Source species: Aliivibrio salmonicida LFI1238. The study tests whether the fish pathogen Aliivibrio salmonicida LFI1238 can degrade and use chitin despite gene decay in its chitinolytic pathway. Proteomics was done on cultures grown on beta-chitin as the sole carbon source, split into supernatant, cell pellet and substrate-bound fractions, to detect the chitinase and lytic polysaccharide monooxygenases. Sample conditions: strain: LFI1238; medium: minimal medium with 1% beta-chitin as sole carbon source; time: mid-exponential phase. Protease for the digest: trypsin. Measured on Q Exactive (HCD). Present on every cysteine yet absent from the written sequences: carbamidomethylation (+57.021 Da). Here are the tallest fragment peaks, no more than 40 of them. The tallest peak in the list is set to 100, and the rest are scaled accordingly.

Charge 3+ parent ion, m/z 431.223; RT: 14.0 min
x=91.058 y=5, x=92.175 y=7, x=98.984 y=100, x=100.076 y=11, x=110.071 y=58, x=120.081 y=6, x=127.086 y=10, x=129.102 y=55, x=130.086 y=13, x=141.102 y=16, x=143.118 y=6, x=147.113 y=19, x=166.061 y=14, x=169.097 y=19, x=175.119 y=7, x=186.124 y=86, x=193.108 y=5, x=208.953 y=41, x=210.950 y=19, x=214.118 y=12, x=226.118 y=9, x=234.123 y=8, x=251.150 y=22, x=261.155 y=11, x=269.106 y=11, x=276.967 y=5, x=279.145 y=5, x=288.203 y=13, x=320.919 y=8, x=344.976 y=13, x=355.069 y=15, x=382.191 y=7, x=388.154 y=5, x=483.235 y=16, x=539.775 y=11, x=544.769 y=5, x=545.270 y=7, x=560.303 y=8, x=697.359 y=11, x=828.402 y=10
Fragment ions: 110.07 imm. H; 129.10 y1-H2O; 130.09 y1-NH3; 147.11 y1; 186.12 a2; 214.12 b2; 261.16 y2; 382.19 int. IHM; 483.24 y8^2; 539.78 y9^2; 560.30 y5; 697.36 y6; 828.40 y7
Hits:
1) NVIHMHGELNK [99%]
Calculated monoisotopic mass: 1290.6503 Da
Share of listed intensity explained: 45%
Bond coverage: 7 of 10
From protein: NAD-dependent protein deacylase (npdA, B6ELV2)
Protein positions: 107-117
Organism: Aliivibrio salmonicida
Neutral mass: 1290.647 Da
Order taken from the database: N1-V2, G7-L9